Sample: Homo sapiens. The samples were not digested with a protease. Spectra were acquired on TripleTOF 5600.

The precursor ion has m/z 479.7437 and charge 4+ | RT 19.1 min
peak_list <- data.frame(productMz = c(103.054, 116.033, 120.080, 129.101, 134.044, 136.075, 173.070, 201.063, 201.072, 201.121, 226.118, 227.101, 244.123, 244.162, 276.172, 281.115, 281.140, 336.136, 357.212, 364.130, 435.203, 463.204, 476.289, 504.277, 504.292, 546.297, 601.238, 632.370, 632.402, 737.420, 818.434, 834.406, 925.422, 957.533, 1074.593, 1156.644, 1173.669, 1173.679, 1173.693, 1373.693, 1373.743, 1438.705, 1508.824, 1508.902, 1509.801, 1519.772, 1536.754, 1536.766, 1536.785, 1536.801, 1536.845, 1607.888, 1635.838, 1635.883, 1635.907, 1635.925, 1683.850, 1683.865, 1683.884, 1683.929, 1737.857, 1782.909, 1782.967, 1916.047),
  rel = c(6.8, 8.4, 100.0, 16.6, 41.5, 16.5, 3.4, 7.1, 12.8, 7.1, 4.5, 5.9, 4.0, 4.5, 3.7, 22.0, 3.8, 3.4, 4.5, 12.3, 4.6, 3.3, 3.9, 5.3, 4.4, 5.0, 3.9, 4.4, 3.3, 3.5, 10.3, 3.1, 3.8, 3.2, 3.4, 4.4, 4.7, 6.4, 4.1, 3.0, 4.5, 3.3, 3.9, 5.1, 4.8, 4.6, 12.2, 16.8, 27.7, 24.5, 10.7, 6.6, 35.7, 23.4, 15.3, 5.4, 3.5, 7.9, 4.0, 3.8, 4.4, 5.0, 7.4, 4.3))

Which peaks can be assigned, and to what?
y1 +D	134.044
y2 +F	281.115
b2 +KD	244.123
b3 +I	357.212
b4 +F	504.277
b5 +K	632.370
b9	1074.593
b10 +V	1173.669
b12 +PC	1373.743
b13 +Y	1536.785
b14 +V	1635.838
b14++	818.434
b15 +F	1782.909
y1-H2O	116.033
b2-H2O	226.118
b2-NH3	227.101
b10-NH3	1156.644
b13-NH3	1519.772
a4	476.289
internal PC-CO	173.070
internal PC	201.072
internal FK	276.172
internal PCY	364.130
internal VPCY	463.204
F immonium	120.080
Y immonium	136.075

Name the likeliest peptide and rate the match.
  KDIFKANKEVPCYVFD (99%)